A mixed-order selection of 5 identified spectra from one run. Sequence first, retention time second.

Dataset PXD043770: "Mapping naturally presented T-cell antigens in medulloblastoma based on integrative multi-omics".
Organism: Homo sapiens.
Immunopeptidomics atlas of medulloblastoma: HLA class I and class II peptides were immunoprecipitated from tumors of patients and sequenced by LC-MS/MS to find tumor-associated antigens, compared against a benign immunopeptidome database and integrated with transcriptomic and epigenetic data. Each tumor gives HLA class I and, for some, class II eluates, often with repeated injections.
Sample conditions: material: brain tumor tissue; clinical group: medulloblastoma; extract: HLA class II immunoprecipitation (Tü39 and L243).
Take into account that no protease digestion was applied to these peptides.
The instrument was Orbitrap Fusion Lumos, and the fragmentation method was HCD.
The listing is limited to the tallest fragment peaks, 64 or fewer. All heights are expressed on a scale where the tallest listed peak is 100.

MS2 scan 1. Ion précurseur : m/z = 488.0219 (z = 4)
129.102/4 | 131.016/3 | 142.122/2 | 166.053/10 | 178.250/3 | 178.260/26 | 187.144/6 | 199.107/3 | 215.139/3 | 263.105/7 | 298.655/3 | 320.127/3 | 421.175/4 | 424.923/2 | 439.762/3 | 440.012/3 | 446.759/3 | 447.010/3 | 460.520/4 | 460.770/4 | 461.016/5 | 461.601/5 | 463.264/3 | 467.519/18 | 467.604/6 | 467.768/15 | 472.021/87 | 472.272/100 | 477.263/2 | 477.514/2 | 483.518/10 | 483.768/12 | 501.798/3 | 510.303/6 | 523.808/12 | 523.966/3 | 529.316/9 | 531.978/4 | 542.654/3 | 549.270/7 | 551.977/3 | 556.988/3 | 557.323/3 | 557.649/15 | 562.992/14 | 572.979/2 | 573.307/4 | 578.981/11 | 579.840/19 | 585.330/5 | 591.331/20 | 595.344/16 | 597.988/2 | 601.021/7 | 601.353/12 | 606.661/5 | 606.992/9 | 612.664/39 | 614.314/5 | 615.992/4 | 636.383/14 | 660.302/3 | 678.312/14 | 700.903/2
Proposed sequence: LTGYRVRVTPKEKTGPM[+15.9949], 99%
Peak assignments: 166.053: y1; 263.105: y2; 320.127: y3; 421.175: y4; 549.270: y5; 678.312: y6; 578.981: y15³⁺; 612.664: y16³⁺; 215.139: b2; 523.808: b9²⁺; 636.383: b11²⁺; 700.903: b12²⁺; 467.604: b12³⁺; 510.303: b13³⁺; 562.992: b15³⁺; 595.344: b16³⁺; 199.107: y2-CH4SO; 614.314: y6-CH4SO; 660.302: y6-H2O; 187.144: a2; 472.021: precursor-CH4SO⁴⁺; 483.518: precursor-H2O⁴⁺; 483.768: precursor-NH3⁴⁺; 472.272: precursor-CH4SO⁴⁺+i
Recorded at 28.0 min

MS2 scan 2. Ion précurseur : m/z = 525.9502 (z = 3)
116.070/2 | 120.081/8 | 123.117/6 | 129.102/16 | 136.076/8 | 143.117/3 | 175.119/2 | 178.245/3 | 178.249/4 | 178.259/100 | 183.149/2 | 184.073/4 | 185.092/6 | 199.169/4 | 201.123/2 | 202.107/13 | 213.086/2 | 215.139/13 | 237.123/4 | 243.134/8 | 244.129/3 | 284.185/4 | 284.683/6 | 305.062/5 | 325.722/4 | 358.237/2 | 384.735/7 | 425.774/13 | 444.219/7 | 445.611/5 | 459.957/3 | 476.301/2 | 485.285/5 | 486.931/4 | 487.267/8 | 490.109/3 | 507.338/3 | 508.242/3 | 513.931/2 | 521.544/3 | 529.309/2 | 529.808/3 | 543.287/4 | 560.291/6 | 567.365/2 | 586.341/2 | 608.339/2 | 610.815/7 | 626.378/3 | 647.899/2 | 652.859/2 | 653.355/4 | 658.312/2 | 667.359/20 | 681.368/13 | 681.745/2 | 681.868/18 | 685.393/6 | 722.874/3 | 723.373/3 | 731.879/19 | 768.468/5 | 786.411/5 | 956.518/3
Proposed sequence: IELTYGIKDVPGDR, 99%
Peak assignments: 175.119: y1; 444.219: y4; 543.287: y5; 658.312: y6; 786.411: y7; 956.518: y9; 560.291: y10²⁺; 610.815: y11²⁺; 667.359: y12²⁺; 731.879: y13²⁺; 243.134: b2; 722.874: y13-H2O²⁺; 723.373: y13-NH3²⁺; 215.139: a2; 136.076: Imm-Y
Recorded at 52.1 min

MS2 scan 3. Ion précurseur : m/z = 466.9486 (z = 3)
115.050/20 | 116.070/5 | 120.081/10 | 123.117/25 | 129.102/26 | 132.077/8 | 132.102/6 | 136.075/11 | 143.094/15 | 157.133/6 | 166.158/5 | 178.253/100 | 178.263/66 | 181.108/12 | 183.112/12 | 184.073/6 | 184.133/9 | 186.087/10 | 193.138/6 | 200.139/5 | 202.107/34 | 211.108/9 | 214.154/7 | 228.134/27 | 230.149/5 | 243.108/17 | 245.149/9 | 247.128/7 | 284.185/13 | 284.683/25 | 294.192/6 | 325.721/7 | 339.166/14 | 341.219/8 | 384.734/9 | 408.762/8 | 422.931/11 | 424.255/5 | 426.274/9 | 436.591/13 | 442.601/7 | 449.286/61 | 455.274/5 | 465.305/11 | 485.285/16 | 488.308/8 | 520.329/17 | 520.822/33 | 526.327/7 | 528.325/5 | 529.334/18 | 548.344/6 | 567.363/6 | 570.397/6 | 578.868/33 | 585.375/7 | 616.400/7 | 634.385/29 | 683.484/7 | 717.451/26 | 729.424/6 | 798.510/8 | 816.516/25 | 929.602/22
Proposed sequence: GGQVQIVTKKIDL, 99%
Peak assignments: 132.102: y1; 247.128: y2; 488.308: y4; 616.400: y5; 717.451: y6; 816.516: y7; 408.762: y7²⁺; 929.602: y8; 465.305: y8²⁺; 529.334: y9²⁺; 578.868: y10²⁺; 115.050: b2; 243.108: b3; 798.510: y7-H2O; 520.329: y9-H2O²⁺; 520.822: y9-NH3²⁺; 341.219: VQI internal
Recorded at 47.2 min

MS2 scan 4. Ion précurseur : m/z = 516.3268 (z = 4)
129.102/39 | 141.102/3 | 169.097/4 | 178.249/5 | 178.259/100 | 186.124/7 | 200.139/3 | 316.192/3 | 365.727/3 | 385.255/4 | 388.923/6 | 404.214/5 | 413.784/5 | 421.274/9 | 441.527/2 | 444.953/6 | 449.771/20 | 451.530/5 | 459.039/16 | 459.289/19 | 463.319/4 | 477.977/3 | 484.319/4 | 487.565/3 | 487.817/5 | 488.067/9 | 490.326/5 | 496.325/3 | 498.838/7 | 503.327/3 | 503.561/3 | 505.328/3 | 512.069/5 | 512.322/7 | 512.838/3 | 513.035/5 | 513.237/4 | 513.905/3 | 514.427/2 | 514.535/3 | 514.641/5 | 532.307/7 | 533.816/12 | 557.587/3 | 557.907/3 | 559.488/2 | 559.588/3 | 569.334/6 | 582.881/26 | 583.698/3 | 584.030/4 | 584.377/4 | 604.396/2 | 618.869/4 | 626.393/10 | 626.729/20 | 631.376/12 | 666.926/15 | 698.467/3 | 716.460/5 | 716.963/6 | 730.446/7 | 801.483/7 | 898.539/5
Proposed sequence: GKKAKGKKVAPAPAVVKKQE, 99%
Peak assignments: 404.214: y3; 532.307: y4; 631.376: y5; 316.192: y5²⁺; 730.446: y6; 365.727: y6²⁺; 801.483: y7; 898.539: y8; 449.771: y8²⁺; 533.816: y10²⁺; 569.334: y11²⁺; 618.869: y12²⁺; 583.698: y17³⁺; 626.393: y18³⁺; 186.124: b2; 385.255: b4; 698.467: b7; 413.784: b8²⁺; 463.319: b9²⁺; 498.838: b10²⁺; 582.881: b12²⁺; 388.923: b12³⁺; 421.274: b13³⁺; 666.926: b14²⁺; 444.953: b14³⁺; 716.460: b15²⁺; 477.977: b15³⁺; 169.097: b2-NH3; 496.325: b5-NH3; 490.326: b10-NH3²⁺; 512.069: precursor-NH3⁴⁺; 200.139: KA internal; 512.322: precursor-NH3⁴⁺+i; 584.030: y17³⁺+i; 626.729: y18³⁺+i; 716.963: b15²⁺+i
Recorded at 13.0 min

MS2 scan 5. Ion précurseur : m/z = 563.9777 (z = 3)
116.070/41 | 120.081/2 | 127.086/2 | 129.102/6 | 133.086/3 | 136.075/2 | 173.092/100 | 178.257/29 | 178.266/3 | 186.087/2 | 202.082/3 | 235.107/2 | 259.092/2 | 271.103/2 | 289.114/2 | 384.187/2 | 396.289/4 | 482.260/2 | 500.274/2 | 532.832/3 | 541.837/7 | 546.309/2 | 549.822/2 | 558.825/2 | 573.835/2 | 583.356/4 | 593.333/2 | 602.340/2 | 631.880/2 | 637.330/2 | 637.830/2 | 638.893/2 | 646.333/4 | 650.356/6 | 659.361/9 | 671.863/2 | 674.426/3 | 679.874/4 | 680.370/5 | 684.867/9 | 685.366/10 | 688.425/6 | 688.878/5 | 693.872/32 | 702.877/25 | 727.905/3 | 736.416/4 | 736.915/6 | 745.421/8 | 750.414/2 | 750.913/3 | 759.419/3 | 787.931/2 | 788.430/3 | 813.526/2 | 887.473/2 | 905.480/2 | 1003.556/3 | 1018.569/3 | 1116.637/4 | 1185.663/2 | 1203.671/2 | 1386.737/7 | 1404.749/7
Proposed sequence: EEKILRYALSNSIGP, 99%
Peak assignments: 116.070: y1; 173.092: y2; 259.092: b2; 500.274: b4; 1003.556: b8; 1116.637: b9; 558.825: b9²⁺; 1203.671: b10; 602.340: b10²⁺; 659.361: b11²⁺; 1404.749: b12; 702.877: b12²⁺; 759.419: b13²⁺; 787.931: b14²⁺; 482.260: b4-H2O; 549.822: b9-H2O²⁺; 1185.663: b10-H2O; 593.333: b10-H2O²⁺; 650.356: b11-H2O²⁺; 1386.737: b12-H2O; 693.872: b12-H2O²⁺; 750.414: b13-H2O²⁺; 202.082: SN internal; 235.107: YA internal; 271.103: SNS-H2O internal; 289.114: SNS internal; 136.075: Imm-Y; 750.913: b13-H2O²⁺+i; 788.430: b14²⁺+i
Recorded at 58.6 min